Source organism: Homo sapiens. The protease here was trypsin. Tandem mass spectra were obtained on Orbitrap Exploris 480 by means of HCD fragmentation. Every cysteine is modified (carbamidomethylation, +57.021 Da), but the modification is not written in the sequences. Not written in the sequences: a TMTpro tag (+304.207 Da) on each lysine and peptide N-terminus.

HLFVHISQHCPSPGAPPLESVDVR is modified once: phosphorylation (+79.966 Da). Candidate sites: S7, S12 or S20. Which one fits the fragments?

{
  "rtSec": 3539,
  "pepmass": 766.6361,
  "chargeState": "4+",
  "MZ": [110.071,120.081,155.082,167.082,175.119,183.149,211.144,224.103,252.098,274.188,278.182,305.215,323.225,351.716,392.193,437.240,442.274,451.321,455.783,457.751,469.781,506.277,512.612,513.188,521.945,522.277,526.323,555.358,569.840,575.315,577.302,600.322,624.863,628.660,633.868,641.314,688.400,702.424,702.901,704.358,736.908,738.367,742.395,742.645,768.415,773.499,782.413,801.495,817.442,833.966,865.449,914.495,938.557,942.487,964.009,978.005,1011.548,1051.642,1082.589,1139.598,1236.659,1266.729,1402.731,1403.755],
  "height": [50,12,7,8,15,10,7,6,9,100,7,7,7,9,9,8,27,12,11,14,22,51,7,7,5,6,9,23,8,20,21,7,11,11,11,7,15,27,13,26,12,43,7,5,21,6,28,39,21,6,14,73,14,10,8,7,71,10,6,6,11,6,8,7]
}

The modification must be on S12, not on S7, to fit b7^2 at 569.840, b8^2 at 633.868 and b10^2 at 782.413. y9^2 at 506.277, y8 at 914.495 and y9 at 1011.548 can be matched with the modification on S12, but not with it on S20. S12 is the site: HLFVHISQHCPS[+79.9663]PGAPPLESVDVR.

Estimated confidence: 99%
Peaks accounted for:
m/z 110.071: H immonium
m/z 120.081: F immonium
m/z 155.082: PG internal
m/z 175.119: y1
m/z 183.149: PL-CO internal
m/z 211.144: PL internal
m/z 274.188: y2
m/z 278.182: b2^2
m/z 305.215: tag ion
m/z 351.716: b3^2
m/z 437.240: PPLE internal
m/z 442.274: b1
m/z 457.751: y8^2
m/z 469.781: b5^2
m/z 506.277: y9^2
m/z 513.188: SQHC internal
m/z 521.945: b10^3
m/z 522.277: b10^3+i
m/z 526.323: b6^2
m/z 555.358: b2
m/z 569.840: b7^2
m/z 575.315: y5
m/z 624.863: b8-H2O^2
m/z 633.868: b8^2
m/z 641.314: PLESVD internal
m/z 702.424: b3
m/z 704.358: y6
m/z 773.499: a4
m/z 782.413: b10^2
m/z 801.495: b4
m/z 817.442: y7
m/z 865.449: b12-H3PO4^2
m/z 914.495: y8
m/z 938.557: b5
m/z 942.487: b14-H3PO4^2
m/z 978.005: b15-H3PO4^2
m/z 1011.548: y9
m/z 1051.642: b6
m/z 1082.589: y10
m/z 1139.598: y11
m/z 1236.659: y12
m/z 1266.729: b8
m/z 1402.731: y14-H3PO4